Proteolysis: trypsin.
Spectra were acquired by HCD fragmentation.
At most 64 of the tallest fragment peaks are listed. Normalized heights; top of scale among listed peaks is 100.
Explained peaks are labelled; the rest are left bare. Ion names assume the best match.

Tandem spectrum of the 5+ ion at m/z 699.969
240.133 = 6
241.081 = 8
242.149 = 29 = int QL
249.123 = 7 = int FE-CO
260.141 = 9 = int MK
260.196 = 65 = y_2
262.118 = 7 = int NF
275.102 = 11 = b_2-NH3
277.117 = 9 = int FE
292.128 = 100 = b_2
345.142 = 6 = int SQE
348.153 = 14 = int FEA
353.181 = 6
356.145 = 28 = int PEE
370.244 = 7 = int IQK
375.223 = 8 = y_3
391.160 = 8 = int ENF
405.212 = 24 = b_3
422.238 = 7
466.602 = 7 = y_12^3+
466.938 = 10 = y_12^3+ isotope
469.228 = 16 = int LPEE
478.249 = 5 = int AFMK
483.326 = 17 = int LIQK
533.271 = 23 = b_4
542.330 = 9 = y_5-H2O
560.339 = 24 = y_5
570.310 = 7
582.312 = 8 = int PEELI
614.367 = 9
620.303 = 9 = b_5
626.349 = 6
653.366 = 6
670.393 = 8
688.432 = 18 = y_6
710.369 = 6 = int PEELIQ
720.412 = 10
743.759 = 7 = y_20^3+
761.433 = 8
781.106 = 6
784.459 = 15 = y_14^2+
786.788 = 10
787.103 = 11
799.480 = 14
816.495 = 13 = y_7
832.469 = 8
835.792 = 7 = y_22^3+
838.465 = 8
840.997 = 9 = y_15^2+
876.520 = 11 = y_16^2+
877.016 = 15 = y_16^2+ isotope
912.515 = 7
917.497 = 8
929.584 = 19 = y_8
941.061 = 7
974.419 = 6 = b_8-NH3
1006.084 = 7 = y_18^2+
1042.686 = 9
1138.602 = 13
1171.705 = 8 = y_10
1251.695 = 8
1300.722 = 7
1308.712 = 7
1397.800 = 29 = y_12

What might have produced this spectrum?
YQLQSQENFEAFMKAIGLPEELIQKGKDIK
Probability correct: 99%
Lower-ranked matches: n/a

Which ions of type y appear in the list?
y2, y3, y5, y6, y7, y8, y10, y12, y14, y15, y16, y18, y20 and y22.

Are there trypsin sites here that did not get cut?
n = 3; after K14, K25 and K27.

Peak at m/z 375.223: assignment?
m/z 375.223 is due to y_3, that is, the last 3 residues (DIK), charge 1+.